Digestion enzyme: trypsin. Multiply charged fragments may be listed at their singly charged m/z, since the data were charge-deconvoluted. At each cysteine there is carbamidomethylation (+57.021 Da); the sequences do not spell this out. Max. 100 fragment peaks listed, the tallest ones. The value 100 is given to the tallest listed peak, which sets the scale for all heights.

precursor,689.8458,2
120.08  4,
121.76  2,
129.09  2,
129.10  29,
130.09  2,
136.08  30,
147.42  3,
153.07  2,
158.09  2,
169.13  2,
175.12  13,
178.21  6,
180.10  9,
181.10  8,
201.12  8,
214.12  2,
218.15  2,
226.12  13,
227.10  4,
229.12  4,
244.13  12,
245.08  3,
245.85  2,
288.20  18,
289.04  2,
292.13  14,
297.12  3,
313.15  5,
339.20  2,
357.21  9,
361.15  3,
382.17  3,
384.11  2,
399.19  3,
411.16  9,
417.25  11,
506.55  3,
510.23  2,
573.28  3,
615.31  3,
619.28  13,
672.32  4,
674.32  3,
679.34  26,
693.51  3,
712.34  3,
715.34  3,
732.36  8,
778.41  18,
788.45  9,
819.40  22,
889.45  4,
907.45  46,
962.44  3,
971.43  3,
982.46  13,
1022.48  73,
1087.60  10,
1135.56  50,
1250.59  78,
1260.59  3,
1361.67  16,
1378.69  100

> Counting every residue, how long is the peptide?
Residues: 11.

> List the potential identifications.
KDIDEVFDEIR - firm

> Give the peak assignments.
1378.69: prec+
1250.59: y10+
1022.48: y8+
1135.56: y9+
907.45: y7+
679.34: y5+
288.20: y2+
778.41: y6+
226.12: b2-H2O+
175.12: y1+
244.13: b2+
417.25: y3+
357.21: b3+
201.12: int. DI-CO
229.12: int. DI
227.10: b2-NH3+
120.08: Imm-F
889.45: y7-H2O+
962.44: b8+
245.08: int. DE
339.20: b3-H2O+
158.09: y1-NH3+